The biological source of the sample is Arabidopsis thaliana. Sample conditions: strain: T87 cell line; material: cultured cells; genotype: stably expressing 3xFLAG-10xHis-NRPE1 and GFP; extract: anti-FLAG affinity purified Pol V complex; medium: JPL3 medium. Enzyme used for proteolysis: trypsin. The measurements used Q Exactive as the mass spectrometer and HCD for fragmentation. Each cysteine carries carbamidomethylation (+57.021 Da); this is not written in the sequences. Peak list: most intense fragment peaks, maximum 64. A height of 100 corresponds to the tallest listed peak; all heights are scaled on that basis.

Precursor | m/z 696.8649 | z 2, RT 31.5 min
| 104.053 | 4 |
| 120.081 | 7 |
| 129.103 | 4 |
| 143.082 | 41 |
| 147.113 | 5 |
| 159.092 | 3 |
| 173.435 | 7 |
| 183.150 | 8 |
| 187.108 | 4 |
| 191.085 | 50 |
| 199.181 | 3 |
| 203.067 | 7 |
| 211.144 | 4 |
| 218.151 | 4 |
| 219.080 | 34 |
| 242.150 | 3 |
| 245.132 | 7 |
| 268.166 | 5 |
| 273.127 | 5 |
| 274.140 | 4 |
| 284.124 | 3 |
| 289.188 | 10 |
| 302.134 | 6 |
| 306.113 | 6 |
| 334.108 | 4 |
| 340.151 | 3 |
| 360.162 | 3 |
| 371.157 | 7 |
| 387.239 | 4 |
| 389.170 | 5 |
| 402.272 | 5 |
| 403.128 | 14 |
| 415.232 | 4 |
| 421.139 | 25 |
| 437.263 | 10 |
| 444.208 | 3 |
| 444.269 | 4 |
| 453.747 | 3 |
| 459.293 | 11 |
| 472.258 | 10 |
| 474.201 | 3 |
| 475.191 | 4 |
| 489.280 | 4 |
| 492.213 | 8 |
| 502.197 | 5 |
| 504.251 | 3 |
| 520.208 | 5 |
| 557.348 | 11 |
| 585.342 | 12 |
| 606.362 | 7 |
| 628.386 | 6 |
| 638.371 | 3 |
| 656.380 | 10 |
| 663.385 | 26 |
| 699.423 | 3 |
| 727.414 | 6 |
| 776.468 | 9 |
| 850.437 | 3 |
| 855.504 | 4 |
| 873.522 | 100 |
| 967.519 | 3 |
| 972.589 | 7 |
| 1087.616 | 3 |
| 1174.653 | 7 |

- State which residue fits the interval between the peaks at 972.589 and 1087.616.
  gap=115.027; residue=aspartate (D); residue mass=115.027

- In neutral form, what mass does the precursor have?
  Neutral mass: 1391.715 Da; formula: (m/z − 1.00728) × 2.

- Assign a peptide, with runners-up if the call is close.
  SMSDVPLGFGIAAK
How sure: 0.99

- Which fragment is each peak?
  104.053 is immonium M, 120.081 is immonium F, 129.103 is y1-18, 143.082 is int(AA), 147.113 is y1, 183.150 is int(PL-28), 191.085 is a2, 203.067 is int(SD), 211.144 is int(PL), 218.151 is y2, 219.080 is b2, 242.150 is int(GIA), 268.166 is int(PLG), 284.124 is int(SDV-18), 289.188 is y3, 302.134 is int(SDV), 306.113 is b3, 334.108 is int(MSD), 402.272 is y4, 403.128 is b4-18, 415.232 is int(PLGF), 421.139 is b4, 437.263 is y9^2, 459.293 is y5, 472.258 is int(PLGFG), 492.213 is a5, 502.197 is b5-18, 520.208 is b5, 585.342 is int(PLGFGI), 606.362 is y6, 663.385 is y7, 776.468 is y8, 873.522 is y9, 972.589 is y10, 1087.616 is y11, 1174.653 is y12

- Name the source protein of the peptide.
  60S ribosome subunit biogenesis protein NIP7 homolog (AXX17_At4g18460, A0A178UZN8), residues 143 to 156 (shared; other genes: 2).

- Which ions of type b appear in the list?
  b2, b3, b4 and b5.

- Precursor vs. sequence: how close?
  Using the theoretical m/z of 696.8632, one obtains an error of +2.4 ppm.